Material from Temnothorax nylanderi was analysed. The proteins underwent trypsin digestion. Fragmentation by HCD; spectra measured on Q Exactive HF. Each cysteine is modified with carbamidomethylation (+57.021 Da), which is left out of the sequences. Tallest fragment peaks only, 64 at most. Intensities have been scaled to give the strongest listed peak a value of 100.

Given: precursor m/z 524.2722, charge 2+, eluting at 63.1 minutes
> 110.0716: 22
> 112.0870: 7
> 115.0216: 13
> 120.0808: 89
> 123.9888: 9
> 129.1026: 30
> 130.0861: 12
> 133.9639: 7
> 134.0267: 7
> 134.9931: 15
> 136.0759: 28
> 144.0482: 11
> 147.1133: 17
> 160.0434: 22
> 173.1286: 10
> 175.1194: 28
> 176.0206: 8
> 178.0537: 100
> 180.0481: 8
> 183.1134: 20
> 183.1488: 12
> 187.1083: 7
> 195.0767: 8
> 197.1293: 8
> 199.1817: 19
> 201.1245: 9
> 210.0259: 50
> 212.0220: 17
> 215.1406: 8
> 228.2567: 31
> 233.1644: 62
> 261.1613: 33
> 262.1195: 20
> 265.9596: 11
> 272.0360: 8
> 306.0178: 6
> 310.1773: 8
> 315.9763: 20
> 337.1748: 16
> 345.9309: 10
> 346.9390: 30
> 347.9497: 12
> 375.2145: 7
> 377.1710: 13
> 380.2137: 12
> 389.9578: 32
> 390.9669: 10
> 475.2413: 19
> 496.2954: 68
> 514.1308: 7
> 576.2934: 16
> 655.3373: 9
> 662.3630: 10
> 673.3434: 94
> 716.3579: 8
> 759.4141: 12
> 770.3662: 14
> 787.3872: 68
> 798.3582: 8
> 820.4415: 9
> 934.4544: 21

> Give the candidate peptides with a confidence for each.
1. IFNPTWNR: very high

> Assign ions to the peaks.
112.0870 = imm. R-NH3, 120.0808 = imm. F, 175.1194 = y1+, 233.1644 = a2+, 261.1613 = b2+, 337.1748 = y5++, 475.2413 = y3+, 576.2934 = y4+, 655.3373 = y5-H2O+, 673.3434 = y5+, 770.3662 = y6-NH3+, 787.3872 = y6+, 934.4544 = y7+

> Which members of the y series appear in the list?
y1, y3, y4, y5, y6 and y7.

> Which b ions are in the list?
b2.